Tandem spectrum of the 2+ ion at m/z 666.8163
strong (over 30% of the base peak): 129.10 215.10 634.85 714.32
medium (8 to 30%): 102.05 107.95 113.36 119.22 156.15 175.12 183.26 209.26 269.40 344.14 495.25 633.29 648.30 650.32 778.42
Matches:
* VDEFKYQM[+15.9949]TR - 90%
Mods: oxidation on M8
Calculated mass: 1331.6180 Da
Precursor error: +0.0 ppm
Assigned peaks: y1+ +R 175.12 | y5+ 714.32 | y7++ +FK 495.25 | b2+ +VD 215.10 | b3+ +E 344.14 | y5-CH4SO+ 650.32 | E immonium 102.05

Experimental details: Origin (species): Homo sapiens. Experimental condition: run type: fraction series; material: kidney cortex biopsy, pooled; fraction: gel slice 08. The enzyme used for digestion was trypsin. The experiment used Q Exactive HF as its mass spectrometer.